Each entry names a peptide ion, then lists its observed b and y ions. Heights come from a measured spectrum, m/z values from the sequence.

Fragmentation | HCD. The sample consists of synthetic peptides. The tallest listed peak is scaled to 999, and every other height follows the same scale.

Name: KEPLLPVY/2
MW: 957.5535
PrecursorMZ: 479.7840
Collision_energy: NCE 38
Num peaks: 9
182.081 490 y1
258.145 280 b2
281.150 70 y2
355.198 110 b3
378.202 100 y3
468.282 280 b4
581.366 999 b5
678.419 20 b6
777.487 20 b7

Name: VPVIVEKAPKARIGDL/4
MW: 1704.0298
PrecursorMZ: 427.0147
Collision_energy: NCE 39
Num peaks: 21
132.102 100 y1
197.128 759 b2
247.129 20 y2
296.197 40 b3
386.737 30 y7++
409.281 80 b4
435.264 260 y8++
470.782 60 y9++
534.830 110 y10++
573.336 60 y5
599.351 90 y11++
644.373 270 y6
648.885 160 y12++
705.427 110 y13++
754.962 30 y14++
772.468 180 y7
869.520 999 y8
940.557 400 y9
1068.652 160 y10
1197.695 120 y11
1296.763 40 y12

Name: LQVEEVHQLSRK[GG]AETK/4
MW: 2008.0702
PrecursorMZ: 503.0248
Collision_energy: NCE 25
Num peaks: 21
147.113 10 y1
242.150 170 b2
248.160 50 y2
341.218 20 b3
418.219 10 b7++
437.909 20 y10+++
470.932 50 y11+++
513.946 20 y12+++
523.801 20 y8++
556.960 130 y13+++
582.306 30 b10++
587.831 40 y9++
587.980 20 b14+++
589.983 999 y14+++
621.662 20 b15+++
632.669 80 y15+++
656.360 50 y10++
705.894 40 y11++
770.416 100 y12++
834.937 70 y13++
835.431 60 b7

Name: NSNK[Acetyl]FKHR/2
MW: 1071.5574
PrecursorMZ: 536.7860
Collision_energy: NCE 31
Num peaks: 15
175.119 639 y1
202.082 250 b2
294.174 30 y4++
312.178 999 y2
316.125 80 b3
379.227 150 y5++
436.248 659 y6++
440.273 410 y3
479.764 909 y7++
486.231 340 b4
587.341 719 y4
633.299 80 b5
757.447 460 y5
871.490 490 y6
958.522 50 y7

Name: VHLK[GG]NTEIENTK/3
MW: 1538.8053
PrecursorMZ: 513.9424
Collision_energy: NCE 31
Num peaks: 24
147.113 150 y1
237.135 490 b2
248.160 100 y2
296.682 40 b4++
302.669 60 y5++
350.219 190 b3
353.703 40 b5++
362.203 210 y3
404.227 70 b6++
417.714 40 y7++
468.749 70 b7++
491.246 470 y4
525.291 20 b8++
592.357 130 b4
595.804 70 y9++
604.330 999 y5
652.346 100 y10++
706.399 100 b5
720.876 60 y11++
733.373 390 y6
807.447 30 b6
834.420 130 y7
936.490 70 b7
948.463 90 y8

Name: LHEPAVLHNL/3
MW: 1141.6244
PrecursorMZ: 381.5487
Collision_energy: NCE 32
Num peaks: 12
132.102 100 y1
239.126 90 b4++
246.145 50 y2
251.150 999 b2
380.193 569 b3
383.204 280 y3
477.246 180 b4
496.288 220 y4
548.283 240 b5
595.356 80 y5
647.351 30 b6
760.435 20 b7

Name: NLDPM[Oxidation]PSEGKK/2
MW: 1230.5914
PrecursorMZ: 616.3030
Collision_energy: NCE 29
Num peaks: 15
147.113 50 y1
228.134 619 b2
332.229 40 y3
343.161 290 b3
396.700 20 y7++
445.226 809 y8++
461.272 10 y4
502.740 230 y9++
559.282 30 y10++
587.249 20 b5
645.357 260 y6
792.392 30 y7
889.445 999 y8
900.377 10 b8
1004.472 350 y9

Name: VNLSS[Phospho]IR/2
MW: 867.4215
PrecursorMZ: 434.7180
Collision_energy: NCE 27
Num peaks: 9
175.119 390 y1
214.119 999 b2
288.203 290 y2
327.203 60 b3
328.162 50 y5++
455.201 160 y3
542.233 280 y4
655.317 589 y5
769.360 579 y6

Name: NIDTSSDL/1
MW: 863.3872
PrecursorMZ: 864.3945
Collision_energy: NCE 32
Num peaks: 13
132.102 60 y1
228.134 999 b2
247.129 200 y2
334.161 150 y3
343.161 609 b3
421.193 110 y4
444.209 350 b4
522.241 80 y5
531.241 60 b5
618.273 30 b6
637.268 40 y6
733.300 40 b7
750.352 10 y7

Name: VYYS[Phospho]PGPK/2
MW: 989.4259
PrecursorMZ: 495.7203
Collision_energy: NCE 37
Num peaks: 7
147.113 579 y1
244.166 430 y2
263.139 70 b2
301.187 130 y3
398.240 999 y4
565.238 80 y5
891.365 50 y7

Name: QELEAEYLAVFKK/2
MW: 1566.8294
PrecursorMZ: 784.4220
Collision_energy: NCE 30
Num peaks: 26
147.113 234 y1
258.108 659 b2
275.208 276 y2
371.193 330 b3
422.276 595 y3
500.235 117 b4
521.345 244 y4
534.808 74 y9++
571.272 21 b5
592.382 425 y5
599.329 117 y10++
655.871 159 y11++
700.315 21 b6
705.466 308 y6
711.369 85 b12++
720.393 85 y12++
863.378 53 b7
868.529 617 y7
976.462 21 b8
997.572 627 y8
1047.499 64 b9
1068.609 999 y9
1146.568 21 b10
1197.651 670 y10
1310.735 574 y11
1439.778 64 y12

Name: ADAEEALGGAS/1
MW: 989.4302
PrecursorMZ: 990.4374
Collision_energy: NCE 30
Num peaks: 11
187.071 120 b2
258.108 230 b3
291.130 90 y4
387.151 410 b4
404.214 200 y5
475.251 140 y6
516.194 799 b5
587.231 999 b6
700.315 190 b7
757.336 80 b8
814.358 180 b9

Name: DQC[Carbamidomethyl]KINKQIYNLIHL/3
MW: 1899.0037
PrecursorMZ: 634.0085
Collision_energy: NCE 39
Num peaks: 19
132.102 100 y1
244.093 260 b2
269.161 999 y2
382.245 100 y3
404.123 130 b3
444.224 20 b7++
495.329 50 y4
508.253 40 b8++
532.218 30 b4
564.795 20 b9++
609.372 60 y5
645.302 110 b5
703.348 30 b11++
759.345 50 b6
759.890 20 b12++
772.435 140 y6
885.519 50 y7
887.440 20 b7
1013.578 20 y8

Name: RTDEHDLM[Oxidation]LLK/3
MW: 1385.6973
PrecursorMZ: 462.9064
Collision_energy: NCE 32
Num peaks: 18
147.113 220 y1
260.197 70 y2
320.146 130 b5++
373.183 380 b3
373.281 40 y3
377.659 579 b6++
434.201 589 b7++
443.247 40 y7++
502.226 310 b4
507.719 999 b8++
520.316 30 y4
564.261 80 b9++
633.400 40 y5
639.284 30 b5
748.427 60 y6
754.311 60 b6
867.396 20 b7
1014.431 20 b8